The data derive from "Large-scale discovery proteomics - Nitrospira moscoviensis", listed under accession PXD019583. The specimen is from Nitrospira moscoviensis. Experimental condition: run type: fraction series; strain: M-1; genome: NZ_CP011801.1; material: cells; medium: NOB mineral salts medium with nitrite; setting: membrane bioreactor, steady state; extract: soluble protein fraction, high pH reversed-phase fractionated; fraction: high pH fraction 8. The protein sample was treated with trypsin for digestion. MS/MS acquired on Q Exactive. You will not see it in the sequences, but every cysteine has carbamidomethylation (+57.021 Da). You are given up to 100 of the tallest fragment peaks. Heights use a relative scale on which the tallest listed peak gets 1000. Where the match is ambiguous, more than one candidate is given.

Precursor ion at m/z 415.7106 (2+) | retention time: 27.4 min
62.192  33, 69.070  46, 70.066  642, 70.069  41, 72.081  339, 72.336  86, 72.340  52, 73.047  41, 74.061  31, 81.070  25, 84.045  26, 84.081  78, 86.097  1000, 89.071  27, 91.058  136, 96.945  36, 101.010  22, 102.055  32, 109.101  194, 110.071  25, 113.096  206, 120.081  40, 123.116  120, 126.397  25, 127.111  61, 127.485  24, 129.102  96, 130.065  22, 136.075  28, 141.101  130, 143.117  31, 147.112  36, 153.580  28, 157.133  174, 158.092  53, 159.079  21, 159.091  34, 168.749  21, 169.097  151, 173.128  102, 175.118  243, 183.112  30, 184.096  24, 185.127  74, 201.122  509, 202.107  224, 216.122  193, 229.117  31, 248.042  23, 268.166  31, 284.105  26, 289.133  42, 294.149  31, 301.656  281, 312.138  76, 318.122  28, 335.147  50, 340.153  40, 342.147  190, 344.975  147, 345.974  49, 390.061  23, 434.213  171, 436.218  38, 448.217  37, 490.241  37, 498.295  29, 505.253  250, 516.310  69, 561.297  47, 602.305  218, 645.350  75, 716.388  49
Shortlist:
  DLPAVCR (0.99)
PTMs: only the fixed ones
Bonds covered: 5 of 6
Stretches of unproven order: D1-L2
Fragment annotation:
86.10: immonium L/I
70.07: immonium P
201.12: a2
72.08: immonium V
301.66: y5^2+
505.25: y4
175.12: y1
602.31: y5
434.21: y3
169.10: PA internal
141.10: PA-28 internal
158.09: y1-17
335.15: y2
229.12: b2
268.17: PAV internal
318.12: y2-17